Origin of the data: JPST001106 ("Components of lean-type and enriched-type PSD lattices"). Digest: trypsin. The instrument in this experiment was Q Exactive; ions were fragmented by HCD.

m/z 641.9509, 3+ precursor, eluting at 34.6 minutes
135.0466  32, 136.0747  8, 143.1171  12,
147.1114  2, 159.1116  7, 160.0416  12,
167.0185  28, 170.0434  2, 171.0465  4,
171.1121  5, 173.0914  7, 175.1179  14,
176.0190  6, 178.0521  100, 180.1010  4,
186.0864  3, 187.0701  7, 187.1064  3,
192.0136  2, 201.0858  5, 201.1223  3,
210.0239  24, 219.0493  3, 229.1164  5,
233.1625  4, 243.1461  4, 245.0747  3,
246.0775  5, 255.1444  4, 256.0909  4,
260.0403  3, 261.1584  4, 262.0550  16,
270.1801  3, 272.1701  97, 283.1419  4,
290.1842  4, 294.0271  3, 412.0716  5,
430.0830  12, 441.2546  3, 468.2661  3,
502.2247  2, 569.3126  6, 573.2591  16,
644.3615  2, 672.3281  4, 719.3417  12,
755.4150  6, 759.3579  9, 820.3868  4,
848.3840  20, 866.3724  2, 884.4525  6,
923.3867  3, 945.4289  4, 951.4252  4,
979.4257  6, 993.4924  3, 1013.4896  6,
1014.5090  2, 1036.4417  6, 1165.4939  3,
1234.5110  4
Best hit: VRGQYDEMGESVADDPR (0.99)
Modified residues: none | Error: -6.2 ppm | Share of listed intensity explained: 36% | Stretches of unproven order: V1-Q4, Y5-D6
Peak annotations: y1 = 175.1179, y2 = 272.1701, y4 = 502.2247, y5 = 573.2591, y6 = 672.3281, y7 = 759.3579, y9 = 945.4289, b4 = 441.2546, b6 = 719.3417, b7 = 848.3840, b8 = 979.4257, b9 = 1036.4417, b10 = 1165.4939, y2-NH3 = 255.1444, b11-H2O = 1234.5110, a7 = 820.3868, a8 = 951.4252, immonium Y = 136.0747